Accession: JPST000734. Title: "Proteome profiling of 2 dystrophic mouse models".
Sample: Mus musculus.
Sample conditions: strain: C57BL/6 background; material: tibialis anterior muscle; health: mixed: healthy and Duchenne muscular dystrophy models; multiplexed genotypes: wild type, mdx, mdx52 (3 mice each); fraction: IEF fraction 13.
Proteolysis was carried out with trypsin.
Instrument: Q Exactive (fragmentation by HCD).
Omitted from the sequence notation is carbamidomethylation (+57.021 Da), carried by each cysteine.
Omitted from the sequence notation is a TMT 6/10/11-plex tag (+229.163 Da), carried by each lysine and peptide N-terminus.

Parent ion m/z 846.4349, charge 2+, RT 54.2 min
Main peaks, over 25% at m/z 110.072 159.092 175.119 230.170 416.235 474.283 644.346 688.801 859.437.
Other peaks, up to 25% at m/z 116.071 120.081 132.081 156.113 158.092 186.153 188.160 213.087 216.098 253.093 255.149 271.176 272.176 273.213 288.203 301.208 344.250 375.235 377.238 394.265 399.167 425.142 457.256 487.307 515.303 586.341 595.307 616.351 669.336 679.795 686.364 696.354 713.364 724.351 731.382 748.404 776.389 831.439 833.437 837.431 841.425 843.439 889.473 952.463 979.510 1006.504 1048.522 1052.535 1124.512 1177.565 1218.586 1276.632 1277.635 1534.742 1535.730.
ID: ADVESQFPDWIR [0.99]
Formula: C74[13C]4H115N18[15N]O23; Bonds covered: 10 of 11; From protein: SUN domain-containing protein 2 (Sun2, Q8BJS4); Organism: Mus musculus; Measured neutral mass: 1690.855 Da
Fragment matches: y1 +R = 175.119 | y2 +I = 288.203 | y3 +W = 474.283 | y5 +PD = 686.364 | y6 +F = 833.437 | y8 +SQ = 1048.522 | y9 +E = 1177.565 | y10 +V = 1276.632 | b1 +A = 301.208 | b2 +D = 416.235 | b3 +V = 515.303 | b4 +E = 644.346 | b5 +S = 731.382 | b6 +Q = 859.437 | b7 +F = 1006.504 | b9 +PD = 1218.586 | y1-NH3 = 158.092 | y2-NH3 = 271.176 | y3-NH3 = 457.256 | y5-NH3 = 669.336 | b5-H2O = 713.364 | b6-H2O = 841.425 | a1 = 273.213 | a3 = 487.307 | a4 = 616.351 | a6 = 831.439 | precursor-H2O²⁺ = 837.431 | int PD = 213.087 | int SQ = 216.098 | int PDW = 399.167 | imm F = 120.081 | imm W = 159.092 | tag ion = 230.170 | y10 13C = 1277.635